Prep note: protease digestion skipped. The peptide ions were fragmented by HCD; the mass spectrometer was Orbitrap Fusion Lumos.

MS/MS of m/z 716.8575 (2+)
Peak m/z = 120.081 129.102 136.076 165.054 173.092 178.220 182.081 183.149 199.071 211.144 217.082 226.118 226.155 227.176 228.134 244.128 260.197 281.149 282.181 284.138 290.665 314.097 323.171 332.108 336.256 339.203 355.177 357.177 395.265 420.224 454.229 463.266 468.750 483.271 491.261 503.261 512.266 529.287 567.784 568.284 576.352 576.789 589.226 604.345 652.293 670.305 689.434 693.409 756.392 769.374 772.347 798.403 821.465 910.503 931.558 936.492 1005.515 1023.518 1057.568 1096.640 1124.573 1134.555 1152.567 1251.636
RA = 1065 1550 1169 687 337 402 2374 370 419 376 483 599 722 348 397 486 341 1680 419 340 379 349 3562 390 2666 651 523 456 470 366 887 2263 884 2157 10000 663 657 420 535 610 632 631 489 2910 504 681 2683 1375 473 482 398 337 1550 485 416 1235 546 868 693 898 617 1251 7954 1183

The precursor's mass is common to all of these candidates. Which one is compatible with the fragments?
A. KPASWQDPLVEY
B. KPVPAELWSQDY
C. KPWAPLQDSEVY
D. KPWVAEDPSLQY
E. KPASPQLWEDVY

Best fit: C
Looking at matched b and y ions, we get 5 for A, 3 for B, 13 for C, 3 for D and 6 for E.

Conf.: 99%
Assignments: {"y1": 182.081, "y2": 281.149, "b2": 226.155, "b4": 483.271, "b6": 693.409, "b7": 821.465, "b8": 936.492, "b8++": 468.750, "b9": 1023.518, "b9++": 512.266, "b10": 1152.567, "b10++": 576.789, "b11": 1251.636, "b9-H2O": 1005.515, "b9-H2O++": 503.261, "b10-H2O": 1134.555, "b10-H2O++": 567.784, "a10": 1124.573, "internal-APL": 282.181, "internal-DSE-H2O": 314.097, "internal-DSE": 332.108, "internal-PLQ": 339.203, "internal-PWA": 355.177, "internal-LQD": 357.177, "internal-PLQD": 454.229, "internal-PLQDSE": 670.305, "imm Y": 136.076, "b10-H2O++ isotope": 568.284}